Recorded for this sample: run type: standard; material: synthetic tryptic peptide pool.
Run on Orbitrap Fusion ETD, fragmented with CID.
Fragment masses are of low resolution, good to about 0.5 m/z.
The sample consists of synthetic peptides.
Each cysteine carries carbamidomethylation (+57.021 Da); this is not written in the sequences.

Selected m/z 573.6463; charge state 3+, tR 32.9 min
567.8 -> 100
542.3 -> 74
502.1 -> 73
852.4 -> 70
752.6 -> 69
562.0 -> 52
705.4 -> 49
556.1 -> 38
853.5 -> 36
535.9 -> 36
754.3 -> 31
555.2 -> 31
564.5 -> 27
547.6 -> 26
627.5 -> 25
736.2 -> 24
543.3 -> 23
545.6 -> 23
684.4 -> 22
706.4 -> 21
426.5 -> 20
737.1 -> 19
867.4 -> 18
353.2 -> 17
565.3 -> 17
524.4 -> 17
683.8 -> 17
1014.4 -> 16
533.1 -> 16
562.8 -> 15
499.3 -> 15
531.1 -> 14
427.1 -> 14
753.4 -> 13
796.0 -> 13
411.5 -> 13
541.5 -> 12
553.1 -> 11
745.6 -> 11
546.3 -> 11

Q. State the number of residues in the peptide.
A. It has 15 residues.

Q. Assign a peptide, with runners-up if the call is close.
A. NTHISNSLFYPLGKK (99%)

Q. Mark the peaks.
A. y6++ or b3 (353.2), y13+++ (502.1), y14+++ (535.9), y5 (542.3), y5 isotope (543.3), b5 (553.1), precursor-H2O+++ (567.8), y11++ (627.5), y12++ (683.8), y6 (705.4), y6 isotope (706.4), y13++ (752.6), b7 (754.3), y7 (852.4), y7 isotope (853.5), b8 (867.4), b9 (1014.4)